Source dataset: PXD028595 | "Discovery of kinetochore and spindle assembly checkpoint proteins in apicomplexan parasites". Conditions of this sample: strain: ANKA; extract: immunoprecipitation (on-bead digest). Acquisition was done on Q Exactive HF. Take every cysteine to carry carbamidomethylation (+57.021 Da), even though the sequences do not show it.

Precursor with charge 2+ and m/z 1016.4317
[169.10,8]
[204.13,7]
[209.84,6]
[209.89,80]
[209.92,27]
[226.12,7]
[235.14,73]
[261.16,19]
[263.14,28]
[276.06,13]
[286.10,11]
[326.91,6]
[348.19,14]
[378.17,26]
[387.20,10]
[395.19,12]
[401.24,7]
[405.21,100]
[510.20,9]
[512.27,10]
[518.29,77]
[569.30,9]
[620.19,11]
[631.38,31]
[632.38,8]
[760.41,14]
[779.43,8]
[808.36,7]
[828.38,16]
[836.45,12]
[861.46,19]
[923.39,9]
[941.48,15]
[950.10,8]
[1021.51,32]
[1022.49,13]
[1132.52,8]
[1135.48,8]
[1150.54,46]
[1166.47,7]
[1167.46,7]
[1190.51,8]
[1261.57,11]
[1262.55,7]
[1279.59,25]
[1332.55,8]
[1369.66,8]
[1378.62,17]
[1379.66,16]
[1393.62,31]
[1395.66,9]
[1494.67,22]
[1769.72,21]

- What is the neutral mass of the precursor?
  2030.849 Da, which is the difference m/z − 1.00728 multiplied by 2.

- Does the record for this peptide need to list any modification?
  No.

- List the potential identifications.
  - YVDCTNEECTEILGSNK 99%

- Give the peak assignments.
  y4 405.21; y5 518.29; a2 235.14; y10 1150.54; y9 1021.51; y12 1393.62; y6 631.38; b2 263.14; b3 378.17; y11 1279.59; y13 1494.67; y15 1769.72; y8 861.46; y2 261.16; y7 760.41; y3 348.19; DC internal 276.06; y11-H2O 1261.57; y4-H2O 387.20; y10-H2O 1132.52; y6 M+1 632.38; y11-NH3 1262.55